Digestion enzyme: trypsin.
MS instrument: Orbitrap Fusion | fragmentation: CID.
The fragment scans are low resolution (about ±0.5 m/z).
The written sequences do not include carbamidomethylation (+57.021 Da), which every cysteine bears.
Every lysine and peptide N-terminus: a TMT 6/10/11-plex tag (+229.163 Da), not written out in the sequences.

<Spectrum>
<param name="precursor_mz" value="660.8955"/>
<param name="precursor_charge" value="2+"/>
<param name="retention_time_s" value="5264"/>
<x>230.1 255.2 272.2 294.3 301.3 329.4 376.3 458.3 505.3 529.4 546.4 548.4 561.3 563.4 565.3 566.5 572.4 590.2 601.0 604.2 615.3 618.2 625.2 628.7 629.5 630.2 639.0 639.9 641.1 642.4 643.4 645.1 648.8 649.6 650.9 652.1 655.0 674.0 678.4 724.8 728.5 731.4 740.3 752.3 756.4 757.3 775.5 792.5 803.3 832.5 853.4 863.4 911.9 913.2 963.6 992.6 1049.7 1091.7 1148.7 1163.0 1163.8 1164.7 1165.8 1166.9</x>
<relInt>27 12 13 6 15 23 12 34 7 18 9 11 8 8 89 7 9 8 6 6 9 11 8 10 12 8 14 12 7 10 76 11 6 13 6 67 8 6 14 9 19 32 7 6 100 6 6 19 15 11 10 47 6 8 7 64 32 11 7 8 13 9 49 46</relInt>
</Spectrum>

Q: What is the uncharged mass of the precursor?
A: It is 1319.776 Da, since (m/z − 1.00728) × 2 gives that value.

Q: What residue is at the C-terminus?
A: R, that is, arginine.

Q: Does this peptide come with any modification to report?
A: None.

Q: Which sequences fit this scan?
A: VEANLPPVPR [0.99]

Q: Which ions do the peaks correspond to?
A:
- b5, 756.4
- y5, 565.3
- b4, 643.4
- precursor-H2O^2+, 652.1
- y9, 992.6
- y8, 863.4
- b2, 458.3
- b8, 1049.7
- b1, 329.4
- a5, 728.5
- y7, 792.5
- b3, 529.4
- a1, 301.3
- y6, 678.4
- y2, 272.2
- y2-NH3, 255.2
- b6, 853.4
- y5 iso1, 566.5
- b5 iso1, 757.3
- y7-NH3, 775.5

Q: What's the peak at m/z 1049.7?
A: You are looking at b8 at m/z 1049.7, which corresponds to the first 8 residues (VEANLPPV), charge 1+.

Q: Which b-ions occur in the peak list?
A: b1, b2, b3, b4, b5, b6 and b8.